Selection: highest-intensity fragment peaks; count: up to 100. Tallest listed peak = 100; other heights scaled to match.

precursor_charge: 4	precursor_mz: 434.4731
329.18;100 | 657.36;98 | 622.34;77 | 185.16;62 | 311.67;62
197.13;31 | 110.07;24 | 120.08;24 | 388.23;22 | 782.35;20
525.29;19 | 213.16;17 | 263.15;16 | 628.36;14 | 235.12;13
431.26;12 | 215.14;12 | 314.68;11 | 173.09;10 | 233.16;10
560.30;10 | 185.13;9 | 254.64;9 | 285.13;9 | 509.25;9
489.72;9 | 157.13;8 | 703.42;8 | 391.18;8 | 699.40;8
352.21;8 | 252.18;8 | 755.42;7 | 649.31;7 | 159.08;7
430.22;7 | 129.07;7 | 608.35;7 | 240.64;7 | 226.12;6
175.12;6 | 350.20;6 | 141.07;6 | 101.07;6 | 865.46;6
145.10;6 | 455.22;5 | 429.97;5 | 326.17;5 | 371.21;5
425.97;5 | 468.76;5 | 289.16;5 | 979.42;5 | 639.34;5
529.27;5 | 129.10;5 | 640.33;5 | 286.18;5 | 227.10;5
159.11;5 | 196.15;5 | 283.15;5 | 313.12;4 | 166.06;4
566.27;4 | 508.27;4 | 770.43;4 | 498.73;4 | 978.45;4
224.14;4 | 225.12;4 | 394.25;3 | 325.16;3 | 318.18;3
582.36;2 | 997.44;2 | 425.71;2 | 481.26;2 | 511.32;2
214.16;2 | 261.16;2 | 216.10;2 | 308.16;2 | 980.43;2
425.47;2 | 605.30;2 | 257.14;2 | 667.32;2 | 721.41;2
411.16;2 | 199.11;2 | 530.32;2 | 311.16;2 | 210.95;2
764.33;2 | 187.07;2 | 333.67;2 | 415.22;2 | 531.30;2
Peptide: QLFHGTDAGSVPHVNR
Confidence: firm
PTMs: none; Molecular formula: C75H115N25O23; Mass error: +2.0 ppm; Species: Homo sapiens
Annotated peaks:
- 622.34: y_5
- 311.67: y_5(2+)
- 110.07: H immonium
- 120.08: F immonium
- 388.23: y_3
- 782.35: b_7-NH3
- 525.29: y_4
- 263.15: y_4(2+)
- 254.64: b_4-H2O(2+)
- 509.25: b_4-NH3
- 391.18: b_7-H2O(2+)
- 430.22: prec-H2O(4+) isotope
- 175.12: y_1
- 101.07: a_1
- 865.46: y_8
- 455.22: b_9-H2O(2+)
- 429.97: prec-H2O(4+)
- 371.21: b_3-H2O
- 468.76: y_9(2+)
- 289.16: y_2
- 283.15: b_5-H2O(2+)
- 566.27: b_5-NH3
- 508.27: b_4-H2O
- 498.73: b_10-H2O(2+)
- 224.14: b_2-H2O
- 225.12: b_2-NH3
- 997.44: b_10-NH3
- 214.16: a_2
- 216.10: AGS internal
- 605.30: y_12(2+)
- 667.32: b_6-NH3
- 721.41: y_6
- 411.16: HGTD internal
- 333.67: b_6-H2O(2+)

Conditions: Organism of origin: Homo sapiens. Sample details: extract: whole proteome; method: triplex SILAC (light/medium/heavy), basic reversed-phase fractionation, Q Exactive; silac mix: light DMSO, medium lenalidomide 1 uM, heavy lenalidomide 10 uM; fraction: 03. Enzyme used for proteolysis: trypsin. Peptide fragmentation: HCD.